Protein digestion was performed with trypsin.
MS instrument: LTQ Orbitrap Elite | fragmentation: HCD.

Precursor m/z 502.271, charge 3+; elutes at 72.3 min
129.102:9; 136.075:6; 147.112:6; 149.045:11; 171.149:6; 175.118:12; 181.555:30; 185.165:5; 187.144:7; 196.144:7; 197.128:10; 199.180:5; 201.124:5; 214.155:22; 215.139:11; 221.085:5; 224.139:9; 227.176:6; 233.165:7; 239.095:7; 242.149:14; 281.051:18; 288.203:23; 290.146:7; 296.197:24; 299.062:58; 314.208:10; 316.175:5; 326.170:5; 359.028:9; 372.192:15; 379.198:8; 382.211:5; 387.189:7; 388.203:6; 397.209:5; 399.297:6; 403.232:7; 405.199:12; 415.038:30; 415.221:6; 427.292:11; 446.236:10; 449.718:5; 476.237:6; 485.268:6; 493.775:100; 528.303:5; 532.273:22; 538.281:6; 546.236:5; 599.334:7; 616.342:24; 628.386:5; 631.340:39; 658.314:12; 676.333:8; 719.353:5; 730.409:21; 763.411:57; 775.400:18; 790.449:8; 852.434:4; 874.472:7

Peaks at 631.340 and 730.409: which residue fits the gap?
Taking the difference yields 99.069, in agreement with valine (V), residue mass 99.068.

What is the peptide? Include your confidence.
1. FKDSPTVVVEDLR	99%

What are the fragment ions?
631.340 = y_5; 288.203 = y_2; 532.273 = y_4; 730.409 = y_6; 775.400 = b_7; 658.314 = b_6-H2O; 175.118 = y_1; 676.333 = b_6; 379.198 = b_7-H2O(2+); 403.232 = y_3; 874.472 = b_8; 388.203 = b_7(2+); 316.175 = y_5(2+)

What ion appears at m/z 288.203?
The peak at m/z 288.203 is y_2: the last 2 residues (LR), charge 1+.

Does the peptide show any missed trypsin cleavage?
Yes, 1; the enzyme did not cut after K2.

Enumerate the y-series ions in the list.
y1, y2, y3, y4, y5 and y6.